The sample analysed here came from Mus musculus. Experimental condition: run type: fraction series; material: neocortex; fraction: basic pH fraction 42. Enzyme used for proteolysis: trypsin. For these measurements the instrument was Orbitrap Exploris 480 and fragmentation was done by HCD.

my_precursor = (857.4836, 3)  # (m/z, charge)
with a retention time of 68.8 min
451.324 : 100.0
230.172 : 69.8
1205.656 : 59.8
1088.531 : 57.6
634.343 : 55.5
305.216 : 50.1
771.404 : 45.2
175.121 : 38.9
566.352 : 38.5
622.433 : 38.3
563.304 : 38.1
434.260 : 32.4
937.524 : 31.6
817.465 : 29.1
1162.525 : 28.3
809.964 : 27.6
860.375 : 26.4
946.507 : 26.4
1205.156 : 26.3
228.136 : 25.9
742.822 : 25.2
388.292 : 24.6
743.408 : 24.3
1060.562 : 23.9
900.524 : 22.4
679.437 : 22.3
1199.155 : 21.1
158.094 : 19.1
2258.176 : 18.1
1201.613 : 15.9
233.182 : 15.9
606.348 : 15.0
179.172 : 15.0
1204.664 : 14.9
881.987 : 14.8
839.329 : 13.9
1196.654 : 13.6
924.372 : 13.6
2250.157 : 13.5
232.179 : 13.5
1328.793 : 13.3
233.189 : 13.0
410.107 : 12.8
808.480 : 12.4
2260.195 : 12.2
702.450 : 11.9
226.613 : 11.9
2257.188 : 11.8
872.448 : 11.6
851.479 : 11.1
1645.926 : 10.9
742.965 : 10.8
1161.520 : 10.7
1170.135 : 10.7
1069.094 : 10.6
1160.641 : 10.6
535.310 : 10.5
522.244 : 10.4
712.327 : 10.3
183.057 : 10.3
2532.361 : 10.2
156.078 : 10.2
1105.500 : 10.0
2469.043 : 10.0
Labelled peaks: y1 +K(tmtpro) 451.324 | y2 +D 566.352 | y3 +I 679.437 | y4 +E 808.480 | y5 +E 937.524 | y10^2 900.524 | y13^2 +EAH 1069.094 | b1 +(tmtpro)-E 434.260 | b2 +E 563.304 | b3 +A 634.343 | b4 +H 771.404 | b5 +T 872.448 | b7 +TD 1088.531 | b8 +L 1201.613 | b9^2 +K(tmtpro) 817.465 | b10^2 +E 881.987 | b11^2 +E 946.507 | b13^2 +ID 1060.562 | a2 535.310 | a3 606.348 | a4 743.408 | precursor-H2O^3 851.479 | cleaved tag 305.216
First choice: (tmtpro)-EEAHTTDLK(tmtpro)EEIDK(tmtpro)
Estimated confidence: 0.99
Mods: a TMTpro tag on the N-terminus, a TMTpro tag on K9 and a TMTpro tag on K14; Chemical formula: C93[13C]21H187N21[15N]6O38; Precursor mass error: +9.0 ppm; Intensity explained: 47%; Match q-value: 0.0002; Source protein: Cortactin-binding protein 2 (Cttnbp2, B9EJA2); Residues: 247-260; Order not fixed by the main ion series: T6-D7